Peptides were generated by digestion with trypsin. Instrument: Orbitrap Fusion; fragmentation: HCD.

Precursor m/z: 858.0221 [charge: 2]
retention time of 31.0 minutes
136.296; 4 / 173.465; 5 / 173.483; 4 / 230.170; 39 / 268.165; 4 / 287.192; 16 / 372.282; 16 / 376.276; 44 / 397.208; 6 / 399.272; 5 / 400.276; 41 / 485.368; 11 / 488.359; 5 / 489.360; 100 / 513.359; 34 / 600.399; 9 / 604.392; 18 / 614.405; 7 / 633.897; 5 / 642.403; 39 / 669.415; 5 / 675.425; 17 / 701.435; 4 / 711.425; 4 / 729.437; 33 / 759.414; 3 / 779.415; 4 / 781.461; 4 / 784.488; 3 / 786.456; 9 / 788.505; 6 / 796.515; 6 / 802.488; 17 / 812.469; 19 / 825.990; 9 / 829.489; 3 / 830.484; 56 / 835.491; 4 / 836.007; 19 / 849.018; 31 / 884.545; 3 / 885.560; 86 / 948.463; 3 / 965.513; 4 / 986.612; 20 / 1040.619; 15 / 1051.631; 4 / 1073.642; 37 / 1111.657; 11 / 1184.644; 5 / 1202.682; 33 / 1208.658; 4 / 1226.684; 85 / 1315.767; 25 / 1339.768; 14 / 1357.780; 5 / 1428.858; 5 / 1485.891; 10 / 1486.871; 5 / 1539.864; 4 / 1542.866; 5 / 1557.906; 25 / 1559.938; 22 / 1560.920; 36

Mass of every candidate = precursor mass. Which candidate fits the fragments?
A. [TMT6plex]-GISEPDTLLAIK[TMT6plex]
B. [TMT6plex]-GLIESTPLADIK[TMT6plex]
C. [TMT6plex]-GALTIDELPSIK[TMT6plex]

(B)
For the b and y ions, the match counts are 8 for A, 21 for B and 6 for C.

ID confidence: 99%
Assignments: 376.276: y1, 489.360: y2, 604.392: y3, 675.425: y4, 788.505: y5, 885.560: y6, 986.612: y7, 1073.642: y8, 1202.682: y9, 1315.767: y10, 1428.858: y11, 287.192: b1, 400.276: b2, 513.359: b3, 642.403: b4, 729.437: b5, 830.484: b6, 1040.619: b8, 1111.657: b9, 1226.684: b10, 1339.768: b11, 711.425: b5-H2O, 812.469: b6-H2O, 372.282: a2, 485.368: a3, 614.405: a4, 802.488: a6, 849.018: precursor-H2O 2+, 397.208: internal-PLAD, 230.170: cleaved tag